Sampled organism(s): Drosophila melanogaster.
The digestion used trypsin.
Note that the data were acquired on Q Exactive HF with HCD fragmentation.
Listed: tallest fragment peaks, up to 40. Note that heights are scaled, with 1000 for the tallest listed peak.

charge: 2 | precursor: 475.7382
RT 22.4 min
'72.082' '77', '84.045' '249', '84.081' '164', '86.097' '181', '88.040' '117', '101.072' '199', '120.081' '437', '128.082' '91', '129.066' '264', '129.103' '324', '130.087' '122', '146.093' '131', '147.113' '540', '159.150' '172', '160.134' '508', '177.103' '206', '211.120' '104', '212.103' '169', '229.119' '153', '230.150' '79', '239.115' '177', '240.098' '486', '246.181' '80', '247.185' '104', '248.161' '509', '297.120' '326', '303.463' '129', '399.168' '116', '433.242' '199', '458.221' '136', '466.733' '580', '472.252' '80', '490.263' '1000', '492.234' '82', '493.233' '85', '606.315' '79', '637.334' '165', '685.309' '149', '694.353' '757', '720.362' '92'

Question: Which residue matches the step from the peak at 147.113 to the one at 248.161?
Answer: Observed 101.048, residue mass 101.048, matched to threonine (T).

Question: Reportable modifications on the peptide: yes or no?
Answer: None.

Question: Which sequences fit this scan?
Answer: QQGFGGQTK
Probability correct: 99%

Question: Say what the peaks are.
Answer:
  84.05 Imm-Q-NH3
  84.08 Imm-K-NH3
  101.07 a1+
  120.08 Imm-F
  129.10 y1-H2O+
  130.09 y1-NH3+
  147.11 y1+
  230.15 y2-H2O+
  239.12 b2-H2O+
  240.10 b2-NH3+
  248.16 y2+
  297.12 b3-NH3+
  433.24 y4+
  466.73 prec-H2O++
  472.25 y5-H2O+
  490.26 y5+
  637.33 y6+
  685.31 b7-H2O+
  694.35 y7+

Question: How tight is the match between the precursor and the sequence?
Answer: Using the theoretical m/z of 475.7381, one obtains an error of +0.1 ppm.

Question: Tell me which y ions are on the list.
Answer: y1, y2, y4, y5, y6 and y7.

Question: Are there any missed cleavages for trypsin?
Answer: None.

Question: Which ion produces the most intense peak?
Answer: At m/z 490.263 the ion is y5+, which denotes the last 5 residues (GGQTK), charge 1+.